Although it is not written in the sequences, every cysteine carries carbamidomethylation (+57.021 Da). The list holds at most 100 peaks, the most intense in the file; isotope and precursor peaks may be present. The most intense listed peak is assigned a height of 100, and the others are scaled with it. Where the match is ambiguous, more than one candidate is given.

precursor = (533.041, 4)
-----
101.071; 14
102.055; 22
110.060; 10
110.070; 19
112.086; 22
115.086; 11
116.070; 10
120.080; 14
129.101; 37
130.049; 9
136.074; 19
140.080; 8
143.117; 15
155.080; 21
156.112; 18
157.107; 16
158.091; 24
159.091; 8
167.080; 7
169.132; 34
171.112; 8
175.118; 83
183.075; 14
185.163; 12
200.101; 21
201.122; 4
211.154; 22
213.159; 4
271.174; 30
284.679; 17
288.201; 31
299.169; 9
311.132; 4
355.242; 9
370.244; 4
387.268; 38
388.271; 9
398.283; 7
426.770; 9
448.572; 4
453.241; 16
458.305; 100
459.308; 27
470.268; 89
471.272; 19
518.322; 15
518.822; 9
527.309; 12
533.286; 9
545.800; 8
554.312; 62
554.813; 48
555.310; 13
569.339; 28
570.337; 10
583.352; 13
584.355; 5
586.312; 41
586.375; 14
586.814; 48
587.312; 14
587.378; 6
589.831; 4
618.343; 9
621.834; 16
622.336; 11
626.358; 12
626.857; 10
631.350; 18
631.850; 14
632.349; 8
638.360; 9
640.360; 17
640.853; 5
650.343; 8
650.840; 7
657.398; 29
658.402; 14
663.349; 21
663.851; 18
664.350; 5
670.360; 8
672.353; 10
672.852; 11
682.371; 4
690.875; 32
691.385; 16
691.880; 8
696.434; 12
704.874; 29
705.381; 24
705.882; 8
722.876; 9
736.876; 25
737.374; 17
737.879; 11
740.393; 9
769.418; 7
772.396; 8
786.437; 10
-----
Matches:
1. RVVDLIRGM(ox)DATEAQAVLR (0.99)
Modified residues: oxidation on M9; Chemical formula: C89H157N29O29S; Intensity explained: 58%; Bonds covered: 14 of 18; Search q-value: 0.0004; From protein: Large ribosomal subunit protein uL22 (rplV, Q9L0D5); Protein's organism: Streptomyces coelicolor; Precursor neutral mass: 2128.135 Da; Residues the ladder does not order: R1-V3, G8-D10
Fragment annotation: y1 = 175.118, y2 = 288.201, y3 = 387.268, y4 = 458.305, y6 = 657.398, y7 = 786.437, b3 = 355.242, b4 = 470.268, b5 = 583.352, b6 = 696.434, b7^2+ = 426.770, b10^2+ = 586.312, b11^2+ = 621.834, b12^2+ = 672.353, b12^3+ = 448.572, b13^2+ = 736.876, b14^2+ = 772.396, y1-H2O = 157.107, y1-NH3 = 158.091, y2-NH3 = 271.174, y3-NH3 = 370.244, y5-NH3 = 569.339, y7-NH3 = 769.418, b2-NH3^2+ = 120.080, b4-NH3 = 453.241, b12-H2O^2+ = 663.349, int AV-CO = 143.117, int AV = 171.112, int VL-CO = 185.163, int AQ = 200.101, int VL = 213.159, int QAV = 299.169, Q immonium = 101.071, E immonium = 102.055, R-NH3 immonium = 112.086, y3 isotope = 388.271, y4 isotope = 459.308, b4 isotope = 471.272, b5 isotope = 584.355, b10^2+ isotope = 586.814, b10^2+ 2nd isotope = 587.312, b11^2+ isotope = 622.336, y6 isotope = 658.402, b12-H2O^2+ isotope = 663.851, b12-H2O^2+ 2nd isotope = 664.350, b12^2+ isotope = 672.852, b13^2+ isotope = 737.374, b13^2+ 2nd isotope = 737.879

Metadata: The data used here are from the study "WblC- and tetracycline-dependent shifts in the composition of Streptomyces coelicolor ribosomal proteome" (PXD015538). The sample analysed here came from Streptomyces coelicolor A3(2). The sample: strain: A3(2); material: 70S ribosome fraction; genotype: wblC deletion mutant; treatment: tetracycline; dose: 0.25 µg/ml; time: 2 h. The protein sample was treated with trypsin for digestion. Instrument: Q Exactive, HCD.